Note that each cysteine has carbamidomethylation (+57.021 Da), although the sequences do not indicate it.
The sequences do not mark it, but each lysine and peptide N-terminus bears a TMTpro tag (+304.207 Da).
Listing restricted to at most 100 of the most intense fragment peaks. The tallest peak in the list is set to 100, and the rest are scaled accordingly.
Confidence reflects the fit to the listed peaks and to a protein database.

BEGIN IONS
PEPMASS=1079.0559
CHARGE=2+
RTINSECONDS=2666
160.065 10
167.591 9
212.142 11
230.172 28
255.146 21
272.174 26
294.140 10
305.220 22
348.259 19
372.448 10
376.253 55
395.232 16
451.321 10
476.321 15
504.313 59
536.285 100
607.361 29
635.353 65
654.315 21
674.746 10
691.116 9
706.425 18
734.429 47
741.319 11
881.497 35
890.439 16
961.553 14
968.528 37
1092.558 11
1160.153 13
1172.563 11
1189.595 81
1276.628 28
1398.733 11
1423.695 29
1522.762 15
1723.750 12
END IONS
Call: AQMVFSPPLSGSDTYPR, probability 99%
Precursor error: +3.5 ppm
Matched intensity: 75%
Source protein: Serine/threonine-protein kinase PAK 5 (Pak5, Q8C015)
Species: Mus musculus
Observed mass: 2156.097 Da
Peak annotations: [(272.174, "y2"), (536.285, "y4"), (1189.595, "y11"), (1276.628, "y12"), (1423.695, "y13"), (1522.762, "y14"), (376.253, "b1"), (504.313, "b2"), (635.353, "b3"), (734.429, "b4"), (881.497, "b5"), (968.528, "b6"), (255.146, "y2-17"), (1172.563, "y11-17"), (348.259, "a1"), (476.321, "a2"), (607.361, "a3"), (706.425, "a4"), (395.232, "SPPL internal")]

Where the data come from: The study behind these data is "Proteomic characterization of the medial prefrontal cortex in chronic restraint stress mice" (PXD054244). Material from Mus musculus was analysed. Experimental condition: material: medial prefrontal cortex. Digested with trypsin. For these measurements the instrument was Orbitrap Fusion Lumos.